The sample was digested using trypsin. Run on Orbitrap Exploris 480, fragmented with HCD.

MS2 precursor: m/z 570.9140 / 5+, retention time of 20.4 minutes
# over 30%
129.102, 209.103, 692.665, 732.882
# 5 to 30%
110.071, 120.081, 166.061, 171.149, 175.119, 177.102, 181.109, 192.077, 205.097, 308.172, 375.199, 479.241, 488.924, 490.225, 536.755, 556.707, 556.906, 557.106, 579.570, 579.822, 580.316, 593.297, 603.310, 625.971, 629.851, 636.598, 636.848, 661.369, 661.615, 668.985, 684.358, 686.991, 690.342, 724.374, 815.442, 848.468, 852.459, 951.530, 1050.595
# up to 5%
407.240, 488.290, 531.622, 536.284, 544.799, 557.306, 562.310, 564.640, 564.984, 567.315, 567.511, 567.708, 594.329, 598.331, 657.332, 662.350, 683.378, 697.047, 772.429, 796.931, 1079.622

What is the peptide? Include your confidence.
AHVVEARPGLEVKPGDRVHLSIDAER - almost certain

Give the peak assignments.
110.071 [imm H], 175.119 [y1], 181.109 [a2], 209.103 [b2], 308.172 [b3], 375.199 [y3], 407.240 [b4], 488.924 [y13³⁺], 490.225 [y4], 531.622 [y14³⁺], 536.284 [b5], 556.707 [y25⁵⁺], 556.906 [y25⁵⁺ isotope], 557.106 [y25⁵⁺ 2nd isotope], 557.306 [y25⁵⁺ 3rd isotope], 564.640 [y15³⁺], 567.315 [precursor-H2O⁵⁺], 567.511 [precursor-NH3⁵⁺], 567.708 [precursor-NH3⁵⁺ isotope], 580.316 [b11²⁺], 598.331 [y10²⁺], 603.310 [y5], 629.851 [b12²⁺], 683.378 [b19³⁺], 684.358 [y12²⁺], 690.342 [y6], 724.374 [y13-NH3²⁺], 732.882 [y13²⁺], 772.429 [y21³⁺], 796.931 [y14²⁺], 815.442 [y22³⁺], 848.468 [y23³⁺]